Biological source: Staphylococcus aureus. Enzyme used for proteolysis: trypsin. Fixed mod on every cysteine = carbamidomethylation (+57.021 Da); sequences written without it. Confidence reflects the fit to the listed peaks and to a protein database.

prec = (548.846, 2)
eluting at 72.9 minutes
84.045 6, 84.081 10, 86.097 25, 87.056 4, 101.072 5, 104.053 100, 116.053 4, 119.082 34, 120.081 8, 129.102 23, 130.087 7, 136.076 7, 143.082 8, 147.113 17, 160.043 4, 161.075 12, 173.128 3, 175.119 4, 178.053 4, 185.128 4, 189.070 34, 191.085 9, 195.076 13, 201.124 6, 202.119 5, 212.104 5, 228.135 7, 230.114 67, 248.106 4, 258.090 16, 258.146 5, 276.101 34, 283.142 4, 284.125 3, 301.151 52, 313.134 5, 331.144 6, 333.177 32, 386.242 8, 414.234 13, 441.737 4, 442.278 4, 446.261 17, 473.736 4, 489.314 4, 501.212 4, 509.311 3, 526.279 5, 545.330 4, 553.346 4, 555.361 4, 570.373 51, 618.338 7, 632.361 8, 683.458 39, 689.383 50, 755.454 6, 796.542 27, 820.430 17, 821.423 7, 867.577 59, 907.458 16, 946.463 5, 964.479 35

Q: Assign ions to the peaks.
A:
- 147.113: y_1 +K
- 570.373: y_5
- 683.458: y_6 +L
- 796.542: y_7 +I
- 867.577: y_8 +A
- 230.114: b_2 +TQ
- 301.151: b_3 +A
- 414.234: b_4 +I
- 129.102: y_1-H2O
- 130.087: y_1-NH3
- 553.346: y_5-NH3
- 212.104: b_2-H2O
- 283.142: b_3-H2O
- 284.125: b_3-NH3
- 509.311: b_5-H2O
- 202.119: a_2
- 386.242: a_4
- 84.045: immonium Q-NH3
- 84.081: immonium K-NH3
- 86.097: immonium L/I
- 101.072: immonium Q

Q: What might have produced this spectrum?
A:
#1 TQAILPLRGK (secure)
Likely interfering peptide: MGSMGSVIGEK (2+, m/z 548.26): b_2 189.070, b_3 276.101, y_3 333.177, y_4 446.261, y_5 545.330, y_6 632.361, y_7 689.383, y_8 820.430, y_9 907.458, y_10 964.479